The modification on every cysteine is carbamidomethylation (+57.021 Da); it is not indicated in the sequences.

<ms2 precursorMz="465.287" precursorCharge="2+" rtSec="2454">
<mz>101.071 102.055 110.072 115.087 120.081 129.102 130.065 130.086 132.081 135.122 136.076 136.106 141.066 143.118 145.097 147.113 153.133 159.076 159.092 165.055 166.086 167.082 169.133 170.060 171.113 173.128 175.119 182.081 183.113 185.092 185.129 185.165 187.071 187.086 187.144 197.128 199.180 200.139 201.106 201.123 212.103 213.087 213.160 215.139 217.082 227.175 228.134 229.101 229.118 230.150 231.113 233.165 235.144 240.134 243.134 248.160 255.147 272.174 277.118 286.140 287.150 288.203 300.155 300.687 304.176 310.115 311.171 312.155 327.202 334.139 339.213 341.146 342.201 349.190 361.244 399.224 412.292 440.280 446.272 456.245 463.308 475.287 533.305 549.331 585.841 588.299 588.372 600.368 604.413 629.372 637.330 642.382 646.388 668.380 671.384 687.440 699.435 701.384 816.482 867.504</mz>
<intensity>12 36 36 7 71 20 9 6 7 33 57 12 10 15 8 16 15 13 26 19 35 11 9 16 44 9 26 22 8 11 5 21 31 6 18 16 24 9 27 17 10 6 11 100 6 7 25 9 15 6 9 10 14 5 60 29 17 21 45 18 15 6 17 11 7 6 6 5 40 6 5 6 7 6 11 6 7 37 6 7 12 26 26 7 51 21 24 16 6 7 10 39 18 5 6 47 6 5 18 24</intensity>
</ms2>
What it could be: {"LEVINITK": 0.99}
Molecular formula: C42H76N10O13 | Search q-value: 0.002 | Taxon: Mus musculus | Observed mass: 928.559 Da | Residues whose order the peaks leave open: none
Fragment annotation:
| m/z | ion |
|---|---|
| 147.113 | y1 |
| 248.160 | y2 |
| 361.244 | y3 |
| 475.287 | y4 |
| 588.372 | y5 |
| 687.440 | y6 |
| 816.482 | y7 |
| 243.134 | b2 |
| 342.201 | b3 |
| 129.102 | y1-H2O |
| 130.086 | y1-NH3 |
| 230.150 | y2-H2O |
| 215.139 | a2 |
| 102.055 | imm. E |

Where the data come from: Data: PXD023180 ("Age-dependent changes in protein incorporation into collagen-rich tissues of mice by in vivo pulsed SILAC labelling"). The specimen is from Mus musculus. The proteins underwent trypsin digestion. Fragmentation was done with HCD.